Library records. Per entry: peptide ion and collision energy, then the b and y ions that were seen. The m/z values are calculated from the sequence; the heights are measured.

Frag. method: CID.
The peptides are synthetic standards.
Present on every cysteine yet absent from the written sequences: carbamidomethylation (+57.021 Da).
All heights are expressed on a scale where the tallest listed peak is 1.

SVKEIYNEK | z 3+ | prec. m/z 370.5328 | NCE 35
147.113 = 0.01 <y1>
187.108 = 0.11 <b2>
195.603 = 0.01 <y3^2+>
222.626 = 0.01 <b4^2+>
276.155 = 0.02 <y2>
277.134 = 0.11 <y4^2+>
279.168 = 0.01 <b5^2+>
315.203 = 0.01 <b3>
333.676 = 0.02 <y5^2+>
360.700 = 0.02 <b6^2+>
390.198 = 0.26 <y3>
398.198 = 0.01 <y6^2+>
417.721 = 0.01 <b7^2+>
462.245 = 1.00 <y7^2+>
511.779 = 0.07 <y8^2+>
553.262 = 0.19 <y4>
557.329 = 0.12 <b5>
666.346 = 0.01 <y5>
720.393 = 0.01 <b6>
795.388 = 0.01 <y6>
834.436 = 0.01 <b7>

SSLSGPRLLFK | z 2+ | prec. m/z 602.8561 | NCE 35
175.071 = 0.02 <b2>
288.155 = 0.03 <b3>
294.181 = 0.39 <y2>
343.185 = 0.01 <b7^2+>
375.187 = 0.06 <b4>
387.255 = 0.02 <y6^2+>
399.727 = 0.02 <b8^2+>
407.265 = 0.10 <y3>
415.766 = 0.09 <y7^2+>
432.209 = 0.02 <b5>
456.269 = 0.02 <b9^2+>
459.282 = 0.42 <y8^2+>
515.824 = 0.78 <y9^2+>
520.349 = 0.10 <y4>
529.262 = 0.01 <b6>
529.803 = 0.03 <b10^2+>
559.340 = 0.30 <y10^2+>
676.450 = 0.02 <y5>
685.363 = 0.13 <b7>
773.503 = 0.34 <y6>
798.447 = 0.17 <b8>
830.525 = 0.55 <y7>
911.531 = 1.00 <b9>
917.557 = 0.67 <y8>
1030.641 = 0.17 <y9>
1058.599 = 0.85 <b10>
1117.673 = 0.01 <y10>

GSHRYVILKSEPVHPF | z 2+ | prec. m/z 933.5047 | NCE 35
263.139 = 0.01 <y2>
400.198 = 0.02 <y3>
438.221 = 0.01 <b4>
527.290 = 0.01 <y9^2+>
527.811 = 0.01 <b9^2+>
596.319 = 0.07 <y5>
601.284 = 0.01 <b5>
633.366 = 0.01 <y11^2+>
684.375 = 0.01 <b12^2+>
700.353 = 0.05 <b6>
725.362 = 0.01 <y6>
733.909 = 0.01 <b13^2+>
802.439 = 1.00 <b14^2+>
812.394 = 0.04 <y7>
813.437 = 0.08 <b7>
850.965 = 0.04 <b15^2+>
861.478 = 0.03 <y14^2+>
926.521 = 0.03 <b8>
940.489 = 0.01 <y8>
1053.573 = 0.03 <y9>
1054.616 = 0.09 <b9>
1141.648 = 0.01 <b10>
1166.657 = 0.02 <y10>
1265.725 = 0.01 <y11>
1270.690 = 0.13 <b11>
1367.743 = 0.01 <b12>
1428.789 = 0.02 <y12>
1466.811 = 0.08 <b13>
1603.870 = 0.02 <b14>

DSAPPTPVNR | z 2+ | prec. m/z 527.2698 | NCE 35
175.119 = 0.01 <y1>
203.066 = 0.01 <b2>
274.103 = 0.01 <b3>
289.162 = 0.01 <y2>
342.195 = 0.01 <y6^2+>
371.156 = 0.02 <b4>
388.230 = 0.01 <y3>
390.722 = 1.00 <y7^2+>
426.240 = 0.08 <y8^2+>
468.209 = 0.01 <b5>
469.756 = 0.01 <y9^2+>
485.283 = 0.04 <y4>
569.257 = 0.02 <b6>
586.331 = 0.01 <y5>
666.309 = 0.01 <b7>
683.383 = 0.04 <y6>
765.378 = 0.01 <b8>
780.436 = 0.06 <y7>
851.473 = 0.01 <y8>
879.421 = 0.01 <b9>
938.505 = 0.01 <y9>

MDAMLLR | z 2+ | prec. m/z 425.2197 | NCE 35
175.119 = 0.08 <y1>
247.075 = 0.49 <b2>
266.667 = 0.01 <y4^2+>
288.203 = 0.16 <y2>
302.186 = 0.01 <y5^2+>
318.112 = 0.27 <b3>
359.699 = 0.01 <y6^2+>
401.287 = 0.52 <y3>
449.152 = 0.07 <b4>
532.328 = 0.31 <y4>
562.236 = 0.06 <b5>
603.365 = 1.00 <y5>
675.320 = 0.04 <b6>
718.392 = 0.59 <y6>

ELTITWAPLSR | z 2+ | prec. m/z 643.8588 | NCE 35
243.134 = 0.04 <b2>
262.151 = 0.02 <y2>
272.166 = 0.01 <y5^2+>
344.182 = 0.09 <b3>
365.206 = 0.01 <y6^2+>
375.235 = 0.01 <y3>
415.730 = 0.02 <y7^2+>
457.266 = 0.08 <b4>
472.272 = 0.98 <y8^2+>
472.288 = 0.98 <y4>
522.795 = 0.20 <y9^2+>
543.325 = 0.91 <y5>
558.313 = 0.14 <b5>
579.338 = 0.01 <y10^2+>
729.404 = 0.76 <y6>
744.393 = 0.11 <b6>
815.430 = 0.16 <b7>
830.452 = 1.00 <y7>
912.483 = 0.01 <b8>
943.536 = 0.16 <y8>
1025.567 = 0.01 <b9>
1044.584 = 0.15 <y9>
1112.599 = 0.01 <b10>
1157.668 = 0.01 <y10>

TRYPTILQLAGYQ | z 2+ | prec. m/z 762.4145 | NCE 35
258.156 = 0.06 <b2>
310.140 = 0.18 <y2>
367.161 = 0.17 <y3>
421.219 = 0.13 <b3>
423.248 = 0.01 <b7^2+>
438.198 = 0.26 <y4>
487.277 = 0.02 <b8^2+>
518.272 = 0.03 <b4>
543.819 = 0.07 <b9^2+>
551.282 = 0.33 <y5>
579.338 = 0.10 <b10^2+>
607.848 = 0.30 <b11^2+>
619.320 = 0.13 <b5>
679.341 = 0.37 <y6>
689.380 = 0.95 <b12^2+>
732.404 = 0.67 <b6>
792.425 = 0.47 <y7>
845.488 = 0.56 <b7>
905.509 = 0.08 <y8>
973.547 = 0.53 <b8>
1006.557 = 0.01 <y9>
1086.631 = 0.73 <b9>
1103.609 = 0.20 <y10>
1157.668 = 1.00 <b10>
1214.689 = 0.36 <b11>
1266.673 = 0.23 <y11>
1377.753 = 0.49 <b12>

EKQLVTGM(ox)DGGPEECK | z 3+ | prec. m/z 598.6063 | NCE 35
250.147 = 0.01 <b4^2+>
258.145 = 0.10 <b2>
283.118 = 0.01 <y4^2+>
299.682 = 0.01 <b5^2+>
307.143 = 0.32 <y2>
331.644 = 0.37 <y5^2+>
350.205 = 0.01 <b6^2+>
360.155 = 0.12 <y6^2+>
378.716 = 0.01 <b7^2+>
386.203 = 0.04 <b3>
388.666 = 0.08 <y7^2+>
436.186 = 0.24 <y3>
446.179 = 0.12 <y8^2+>
452.234 = 0.13 <b8^2+>
499.287 = 0.19 <b4>
509.747 = 0.11 <b9^2+>
519.697 = 0.50 <y9^2+>
538.258 = 0.10 <b10^2+>
548.208 = 0.88 <y10^2+>
565.229 = 0.12 <y4>
566.769 = 0.41 <b11^2+>
615.295 = 0.01 <b12^2+>
648.266 = 1.00 <y12^2+>
662.281 = 0.45 <y5>
679.816 = 0.02 <b13^2+>
699.404 = 0.12 <b6>
704.808 = 0.24 <y13^2+>
719.303 = 0.40 <y6>
744.338 = 0.23 <b14^2+>
756.425 = 0.03 <b7>
768.837 = 0.34 <y14^2+>
776.324 = 0.49 <y7>
824.353 = 0.13 <b15^2+>
891.351 = 0.63 <y8>
903.460 = 0.05 <b8>
1018.487 = 0.02 <b9>
1038.387 = 0.03 <y9>
1075.509 = 0.02 <b10>
1095.408 = 0.06 <y10>
1132.530 = 0.03 <b11>
1196.456 = 0.02 <y11>

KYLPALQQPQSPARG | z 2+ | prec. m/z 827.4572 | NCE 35
232.140 = 0.01 <y2>
292.166 = 0.01 <b2>
303.178 = 0.01 <y3>
356.690 = 0.01 <y7^2+>
400.230 = 0.07 <y4>
405.250 = 0.12 <b3>
487.262 = 0.06 <y5>
502.302 = 0.01 <b4>
520.300 = 0.01 <b9^2+>
541.291 = 0.01 <y10^2+>
573.340 = 0.03 <b5>
576.810 = 0.01 <y11^2+>
584.330 = 0.01 <b10^2+>
615.321 = 0.01 <y6>
625.336 = 0.30 <y12^2+>
681.878 = 0.23 <y13^2+>
686.424 = 0.09 <b6>
712.374 = 0.48 <y7>
763.410 = 0.05 <y14^2+>
789.941 = 0.07 <b14^2+>
814.482 = 0.07 <b7>
840.432 = 0.17 <y8>
942.541 = 0.14 <b8>
968.491 = 0.25 <y9>
1039.594 = 0.01 <b9>
1081.575 = 0.12 <y10>
1152.612 = 0.06 <y11>
1167.652 = 0.03 <b10>
1249.665 = 1.00 <y12>
1254.684 = 0.05 <b11>
1351.737 = 0.01 <b12>
1362.749 = 0.09 <y13>
1422.774 = 0.01 <b13>
1525.812 = 0.04 <y14>

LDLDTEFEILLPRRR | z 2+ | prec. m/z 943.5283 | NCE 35
331.220 = 0.01 <y2>
342.202 = 0.01 <b3>
457.229 = 0.01 <b4>
462.317 = 0.06 <y7^2+>
487.321 = 0.01 <y3>
558.277 = 0.01 <b5>
584.374 = 0.03 <y4>
600.372 = 0.14 <y9^2+>
664.893 = 0.01 <y10^2+>
687.320 = 0.01 <b6>
697.458 = 0.04 <y5>
715.417 = 0.67 <y11^2+>
778.422 = 0.02 <b13^2+>
810.542 = 0.25 <y6>
829.473 = 1.00 <y13^2+>
834.388 = 0.02 <b7>
856.473 = 0.14 <b14^2+>
886.986 = 0.04 <y14^2+>
923.626 = 0.03 <y7>
963.431 = 0.02 <b8>
1052.669 = 0.01 <y8>
1076.515 = 0.02 <b9>
1189.599 = 0.02 <b10>
1199.737 = 0.01 <y9>
1302.683 = 0.01 <b11>
1328.780 = 0.01 <y10>
1399.735 = 0.01 <b12>
1429.827 = 0.01 <y11>
1555.837 = 0.05 <b13>
1711.938 = 0.29 <b14>
1772.965 = 0.01 <y14>

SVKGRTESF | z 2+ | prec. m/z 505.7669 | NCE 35
166.086 = 0.14 <y1>
187.108 = 0.01 <b2>
253.118 = 0.14 <y2>
315.190 = 0.01 <b6^2+>
315.203 = 0.01 <b3>
320.158 = 0.02 <y5^2+>
372.224 = 0.02 <b4>
382.161 = 0.05 <y3>
412.717 = 0.02 <y7^2+>
423.227 = 1.00 <b8^2+>
462.251 = 0.09 <y8^2+>
483.209 = 0.47 <y4>
528.325 = 0.01 <b5>
629.373 = 0.10 <b6>
639.310 = 0.06 <y5>
696.331 = 0.03 <y6>
758.416 = 0.09 <b7>
824.426 = 0.02 <y7>
845.448 = 0.05 <b8>
923.495 = 0.01 <y8>